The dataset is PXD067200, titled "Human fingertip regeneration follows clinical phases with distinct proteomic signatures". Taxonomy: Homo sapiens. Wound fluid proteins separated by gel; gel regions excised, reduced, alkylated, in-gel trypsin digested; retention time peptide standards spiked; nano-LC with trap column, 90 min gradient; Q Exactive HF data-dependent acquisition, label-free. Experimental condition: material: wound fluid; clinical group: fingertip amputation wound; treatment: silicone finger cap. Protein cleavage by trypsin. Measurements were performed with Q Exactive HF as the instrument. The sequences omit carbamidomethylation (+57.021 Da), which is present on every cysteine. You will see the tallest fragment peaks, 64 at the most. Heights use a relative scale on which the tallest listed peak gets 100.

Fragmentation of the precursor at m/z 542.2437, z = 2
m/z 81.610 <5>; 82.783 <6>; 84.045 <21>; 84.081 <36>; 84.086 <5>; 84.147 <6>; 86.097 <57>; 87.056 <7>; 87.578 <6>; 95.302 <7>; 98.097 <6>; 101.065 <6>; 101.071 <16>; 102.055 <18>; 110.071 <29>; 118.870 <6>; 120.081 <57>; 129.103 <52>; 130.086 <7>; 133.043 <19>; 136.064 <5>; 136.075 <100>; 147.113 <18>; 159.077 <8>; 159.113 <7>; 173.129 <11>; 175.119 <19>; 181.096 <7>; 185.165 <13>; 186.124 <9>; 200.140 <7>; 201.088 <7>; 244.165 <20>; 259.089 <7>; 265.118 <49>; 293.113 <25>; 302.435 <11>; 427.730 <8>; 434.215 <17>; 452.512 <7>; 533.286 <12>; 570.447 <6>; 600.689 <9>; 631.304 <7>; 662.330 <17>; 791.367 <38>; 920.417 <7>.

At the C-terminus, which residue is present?
Arginine (R)

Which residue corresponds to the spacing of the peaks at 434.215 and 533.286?
The two peaks differ by 99.071; this matches valine (V), residue mass 99.068.

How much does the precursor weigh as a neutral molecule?
1082.473 Da = 2 × (m/z − 1.00728).

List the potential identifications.
YEEEVVCR, probability 99%

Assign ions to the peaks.
136.075 is imm(Y); 265.118 is a2; 791.367 is y6; 293.113 is b2; 84.045 is imm(E-H2O); 133.043 is imm(C(cam)); 175.119 is y1; 102.055 is imm(E); 662.330 is y5; 434.215 is y3; 533.286 is y4; 920.417 is y7

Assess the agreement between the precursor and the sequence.
m/z calculated: 542.2424. Resulting error: +2.4 ppm.